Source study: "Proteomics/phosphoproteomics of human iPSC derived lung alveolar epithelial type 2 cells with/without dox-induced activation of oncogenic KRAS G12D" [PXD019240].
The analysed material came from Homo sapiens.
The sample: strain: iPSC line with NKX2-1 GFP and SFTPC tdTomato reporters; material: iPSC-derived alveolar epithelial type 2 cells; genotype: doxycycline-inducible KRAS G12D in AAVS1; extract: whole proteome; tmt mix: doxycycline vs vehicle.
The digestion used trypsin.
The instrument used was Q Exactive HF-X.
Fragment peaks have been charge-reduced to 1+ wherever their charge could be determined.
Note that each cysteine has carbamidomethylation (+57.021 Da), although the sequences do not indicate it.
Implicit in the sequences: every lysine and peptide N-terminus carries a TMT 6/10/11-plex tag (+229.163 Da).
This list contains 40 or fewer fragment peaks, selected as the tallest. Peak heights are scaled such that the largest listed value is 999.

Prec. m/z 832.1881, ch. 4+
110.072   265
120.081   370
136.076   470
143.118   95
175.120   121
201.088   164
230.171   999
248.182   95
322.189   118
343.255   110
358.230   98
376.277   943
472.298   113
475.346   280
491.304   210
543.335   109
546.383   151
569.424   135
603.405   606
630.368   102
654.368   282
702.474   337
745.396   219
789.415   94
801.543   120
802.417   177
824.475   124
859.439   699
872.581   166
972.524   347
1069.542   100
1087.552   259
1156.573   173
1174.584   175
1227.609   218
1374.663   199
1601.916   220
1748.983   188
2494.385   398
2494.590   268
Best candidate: LEASDGGLDSAELAAELGMEHQAVVGAVK - 99%
PTMs: only the fixed ones | Chemical formula: C137[13C]8H239N35[15N]2O49S | Precursor error: -1.3 ppm | Backbone bonds with an ion: 18 of 28 | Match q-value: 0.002 | Protein's organism: Homo sapiens | Order taken from the database: A11-E12, L13-Q22
Fragment ions:
immonium H	110.07
int EA	201.09
intact tag	230.17
b_1+	343.26
y_1+	376.28
b_2+	472.30
y_2+	475.35
b_3+	543.34
y_3+	546.38
y_4+	603.41
b_4+	630.37
y_5+	702.47
b_5+	745.40
y_6+	801.54
b_6+	802.42
b_7+	859.44
y_7+	872.58
b_8+	972.52
b_9-H2O+	1069.54
b_9+	1087.55
b_10-H2O+	1156.57
b_10+	1174.58
b_12+	1374.66